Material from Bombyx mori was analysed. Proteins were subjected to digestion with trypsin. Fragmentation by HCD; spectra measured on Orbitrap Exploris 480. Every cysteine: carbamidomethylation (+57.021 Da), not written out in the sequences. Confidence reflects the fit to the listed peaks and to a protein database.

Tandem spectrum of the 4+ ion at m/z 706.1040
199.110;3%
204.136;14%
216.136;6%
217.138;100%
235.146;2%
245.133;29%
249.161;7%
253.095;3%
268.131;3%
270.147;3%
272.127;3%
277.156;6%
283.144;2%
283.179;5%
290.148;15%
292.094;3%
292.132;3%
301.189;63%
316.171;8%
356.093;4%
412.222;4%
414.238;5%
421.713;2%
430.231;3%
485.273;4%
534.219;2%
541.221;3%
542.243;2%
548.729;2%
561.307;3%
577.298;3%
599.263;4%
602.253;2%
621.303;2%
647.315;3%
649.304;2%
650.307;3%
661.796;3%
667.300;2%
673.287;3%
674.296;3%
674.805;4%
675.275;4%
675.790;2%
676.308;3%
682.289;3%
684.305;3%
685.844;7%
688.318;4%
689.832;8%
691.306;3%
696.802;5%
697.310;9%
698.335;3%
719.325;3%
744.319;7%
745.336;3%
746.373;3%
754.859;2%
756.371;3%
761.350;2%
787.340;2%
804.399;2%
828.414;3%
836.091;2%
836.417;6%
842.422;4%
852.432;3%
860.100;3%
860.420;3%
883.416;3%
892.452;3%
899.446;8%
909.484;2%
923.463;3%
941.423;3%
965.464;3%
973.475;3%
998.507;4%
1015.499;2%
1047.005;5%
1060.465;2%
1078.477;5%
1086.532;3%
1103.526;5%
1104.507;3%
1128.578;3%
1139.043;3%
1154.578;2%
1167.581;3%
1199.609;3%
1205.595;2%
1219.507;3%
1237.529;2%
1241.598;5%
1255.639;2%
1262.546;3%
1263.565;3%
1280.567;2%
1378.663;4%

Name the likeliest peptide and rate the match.
MIAPTSKFYQYIHDQVGHGAFEPGK [0.99]

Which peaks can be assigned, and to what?
internal PT (199.110) | y2 (204.136) | internal SK (216.136) | a2 (217.138) | b2 (245.133) | internal YI-CO (249.161) | internal HD (253.095) | internal APT (270.147) | internal YI (277.156) | y3-H2O (283.179) | internal YQ (292.132) | y3 (301.189) | b3 (316.171) | y4-H2O (412.222) | internal PTSK (414.238) | y8^2+ (421.713) | y4 (430.231) | internal PTSKF (561.307) | y5 (577.298) | y12^2+ (621.303) | y17^3+ (649.304) | y13^2+ (689.832) | y18^3+ (698.335) | y14^2+ (746.373) | y22^3+ (836.091) | y8 (842.422) | y16-NH3^2+ (883.416) | y9 (899.446) | y17^2+ (973.475) | y10 (998.507) | y18^2+ (1047.005) | y20^2+ (1154.578) | b10 (1167.581) | y12 (1241.598) | y13 (1378.663)